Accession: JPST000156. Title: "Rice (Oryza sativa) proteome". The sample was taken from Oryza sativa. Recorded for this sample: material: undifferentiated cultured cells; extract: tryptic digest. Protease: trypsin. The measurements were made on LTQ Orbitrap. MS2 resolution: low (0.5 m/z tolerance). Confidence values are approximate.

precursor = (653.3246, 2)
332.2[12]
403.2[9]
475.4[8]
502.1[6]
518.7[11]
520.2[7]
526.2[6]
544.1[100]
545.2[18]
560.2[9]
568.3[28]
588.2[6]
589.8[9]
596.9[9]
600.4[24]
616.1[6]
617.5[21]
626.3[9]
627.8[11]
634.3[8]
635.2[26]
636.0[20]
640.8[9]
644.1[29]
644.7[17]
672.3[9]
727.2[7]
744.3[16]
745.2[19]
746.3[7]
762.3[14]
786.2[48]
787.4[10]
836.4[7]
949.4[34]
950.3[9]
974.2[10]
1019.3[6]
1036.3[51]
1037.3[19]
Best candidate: LGVSYNQPDGQK
How sure: 99%
Not ruled out: -
Bond coverage: 8 of 11 | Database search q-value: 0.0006 | From protein: Adenylosuccinate synthetase 1, chloroplastic (PURA1, Q10R17) | Residues: 406-417 | Observed mass: 1304.635 Da | Order not shown by the fragments: P8-D9, G10-K12
Identified fragments: 332.2 = y3 | 544.1 = y5 | 672.3 = y6 | 786.2 = y7 | 949.4 = y8 | 475.4 = y8++ | 1036.3 = y9 | 518.7 = y9++ | 568.3 = y10++ | 596.9 = y11++ | 520.2 = b5 | 634.3 = b6 | 762.3 = b7 | 974.2 = b9 | 526.2 = y5-H2O | 1019.3 = y9-NH3 | 502.1 = b5-H2O | 616.1 = b6-H2O | 744.3 = b7-H2O | 745.2 = b7-NH3 | 644.1 = parent-H2O++ | 545.2 = y5 M+1 | 746.3 = b7-NH3 M+1 | 787.4 = y7 M+1 | 950.3 = y8 M+1 | 1037.3 = y9 M+1